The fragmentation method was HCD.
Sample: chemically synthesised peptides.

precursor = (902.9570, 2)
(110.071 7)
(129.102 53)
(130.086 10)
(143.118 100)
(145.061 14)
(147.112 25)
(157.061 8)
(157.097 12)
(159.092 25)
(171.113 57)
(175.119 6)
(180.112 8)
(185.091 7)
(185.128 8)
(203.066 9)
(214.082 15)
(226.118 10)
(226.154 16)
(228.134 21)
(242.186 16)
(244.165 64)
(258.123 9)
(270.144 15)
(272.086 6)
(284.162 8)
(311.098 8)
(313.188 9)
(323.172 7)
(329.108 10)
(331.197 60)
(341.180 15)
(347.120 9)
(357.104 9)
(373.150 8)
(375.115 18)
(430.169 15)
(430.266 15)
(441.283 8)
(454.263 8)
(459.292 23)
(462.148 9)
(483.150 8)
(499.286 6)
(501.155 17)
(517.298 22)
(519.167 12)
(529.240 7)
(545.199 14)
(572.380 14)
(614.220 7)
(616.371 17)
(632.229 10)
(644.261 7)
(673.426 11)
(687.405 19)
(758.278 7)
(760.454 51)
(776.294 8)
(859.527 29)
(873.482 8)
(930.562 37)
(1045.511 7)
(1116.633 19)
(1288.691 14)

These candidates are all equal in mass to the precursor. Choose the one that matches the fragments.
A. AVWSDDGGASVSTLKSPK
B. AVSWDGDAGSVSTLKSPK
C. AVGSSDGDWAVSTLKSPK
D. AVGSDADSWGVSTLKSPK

C - AVGSSDGDWAVSTLKSPK. The b and y ion matches total 9 for A, 9 for B, 13 for C and 10 for D.

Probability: 0.99
Annotation: y1 = 147.112 | y2 = 244.165 | y3 = 331.197 | y4 = 459.292 | y5 = 572.380 | y6 = 673.426 | y7 = 760.454 | y8 = 859.527 | y9 = 930.562 | y10 = 1116.633 | y12 = 1288.691 | b2 = 171.113 | b3 = 228.134 | y1-H2O = 129.102 | y1-NH3 = 130.086 | y2-H2O = 226.154 | y3-H2O = 313.188 | y4-H2O = 441.283 | a2 = 143.118 | GS internal = 145.061 | VG internal = 157.097 | SP internal = 185.091 | SD internal = 203.066 | LK internal = 242.186 | WA internal = 258.123 | GSSD internal = 347.120 | DWA internal = 373.150 | SDGD internal = 375.115 | GDWA internal = 430.169 | STLK internal = 430.266 | immonium W = 159.092